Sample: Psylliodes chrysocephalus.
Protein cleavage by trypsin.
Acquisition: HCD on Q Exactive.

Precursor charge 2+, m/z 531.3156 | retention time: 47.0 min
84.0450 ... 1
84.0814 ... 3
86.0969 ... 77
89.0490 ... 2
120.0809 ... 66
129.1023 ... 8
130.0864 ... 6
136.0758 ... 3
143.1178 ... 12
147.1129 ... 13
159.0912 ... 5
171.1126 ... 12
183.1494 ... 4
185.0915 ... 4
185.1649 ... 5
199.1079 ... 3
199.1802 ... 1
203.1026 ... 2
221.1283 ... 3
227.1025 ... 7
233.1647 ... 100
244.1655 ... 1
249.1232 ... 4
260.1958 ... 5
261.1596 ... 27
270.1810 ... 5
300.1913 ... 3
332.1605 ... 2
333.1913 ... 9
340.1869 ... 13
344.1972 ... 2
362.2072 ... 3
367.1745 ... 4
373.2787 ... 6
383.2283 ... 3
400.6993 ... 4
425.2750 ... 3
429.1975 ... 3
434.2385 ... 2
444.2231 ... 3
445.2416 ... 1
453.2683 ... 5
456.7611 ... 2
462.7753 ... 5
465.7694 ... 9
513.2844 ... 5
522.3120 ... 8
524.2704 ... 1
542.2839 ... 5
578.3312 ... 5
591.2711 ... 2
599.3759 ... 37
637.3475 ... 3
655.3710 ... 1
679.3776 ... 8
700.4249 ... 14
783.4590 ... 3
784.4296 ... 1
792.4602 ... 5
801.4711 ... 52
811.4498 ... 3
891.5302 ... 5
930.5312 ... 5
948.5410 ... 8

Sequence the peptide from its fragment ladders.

The neutral mass is 1060.617 Da for the 2+ precursor at m/z 531.3156.

y-ion ladder, read starting at the C-terminus, from H2O plus a proton (19.018):
y1 147.1129: +128.0951 = K
y2 260.1958: +113.0829 = L/I
y3 373.2787: +113.0829 = L/I
y5 599.3759: +226.0972 = possibly E + P
y6 700.4249: +101.0490 = T
y7 801.4711: +101.0462 = T
y8 948.5410: +147.0699 = F
From the last y ion up to MH+: 113.08 = L/I

b ions, from the N-terminus, starting at a proton (1.007):
b2 261.1596: +260.1523 = possibly F + L/I
b3 362.2072: +101.0476 = T

From these steps alone: LFTT<gap 226.0972>LLK. Any L could be I.

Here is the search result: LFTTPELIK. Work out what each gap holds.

Gap 226.0972 -> PE (226.095)
The peptide's calculated mass is 1060.617 Da.

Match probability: 99%
Annotated peaks: 84.0450 = immonium E-H2O | 84.0814 = immonium K-NH3 | 86.0969 = immonium L/I | 120.0809 = immonium F | 129.1023 = y1-H2O | 130.0864 = y1-NH3 | 147.1129 = y1 | 185.0915 = TT-H2O internal | 199.1079 = TP internal | 203.1026 = TT internal | 221.1283 = FT-CO internal | 227.1025 = PE internal | 233.1647 = a2 | 249.1232 = FT internal | 260.1958 = y2 | 261.1596 = b2 | 300.1913 = y5++ | 340.1869 = PEL internal | 344.1972 = b3-H2O | 362.2072 = b3 | 373.2787 = y3 | 429.1975 = TTPE internal | 445.2416 = b4-H2O | 453.2683 = PELI internal | 465.7694 = y8-H2O++ | 522.3120 = prec-H2O++ | 599.3759 = y5 | 700.4249 = y6 | 783.4590 = y7-H2O | 784.4296 = b7-H2O | 801.4711 = y7 | 930.5312 = y8-H2O | 948.5410 = y8
Probable co-eluting peptide: AVVLTGFGGLK (2+), giving 171.1126 = b2 | 270.1810 = b3 | 578.3312 = y6 | 679.3776 = y7 | 792.4602 = y8 | 891.5302 = y9